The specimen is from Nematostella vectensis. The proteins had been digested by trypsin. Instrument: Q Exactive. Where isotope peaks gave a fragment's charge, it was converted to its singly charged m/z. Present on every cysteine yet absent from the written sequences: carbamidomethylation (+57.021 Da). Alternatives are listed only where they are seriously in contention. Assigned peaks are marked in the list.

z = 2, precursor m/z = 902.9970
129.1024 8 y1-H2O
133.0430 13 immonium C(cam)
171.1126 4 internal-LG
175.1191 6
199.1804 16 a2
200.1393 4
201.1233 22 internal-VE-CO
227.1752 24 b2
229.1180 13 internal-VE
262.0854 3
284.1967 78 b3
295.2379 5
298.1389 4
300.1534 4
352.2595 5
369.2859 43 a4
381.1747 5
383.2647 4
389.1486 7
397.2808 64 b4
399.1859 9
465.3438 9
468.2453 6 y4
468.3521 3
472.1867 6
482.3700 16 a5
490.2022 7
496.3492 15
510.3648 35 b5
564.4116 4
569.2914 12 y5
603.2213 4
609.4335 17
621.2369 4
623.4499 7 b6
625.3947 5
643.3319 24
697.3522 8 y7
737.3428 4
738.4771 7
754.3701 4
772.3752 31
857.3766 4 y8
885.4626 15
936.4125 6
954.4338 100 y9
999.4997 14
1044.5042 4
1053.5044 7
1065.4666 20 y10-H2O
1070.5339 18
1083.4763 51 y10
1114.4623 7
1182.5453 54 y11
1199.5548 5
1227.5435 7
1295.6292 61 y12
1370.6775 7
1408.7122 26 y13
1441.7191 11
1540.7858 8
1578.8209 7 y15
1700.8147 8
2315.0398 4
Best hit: ILGLILVEPCGATSSFK
Probability correct: 0.99
Mods: only the fixed ones
Monoisotopic mass: 1803.9805 Da
Share of listed intensity explained: 68%
Cleavages seen: 11 of 16
Source protein: Protein NDRG3 (NEMVEDRAFT_v1g247562, A7SUY2)
Measured neutral mass: 1803.979 Da
Order not fixed by the main ion series: G11-A12, S14-K17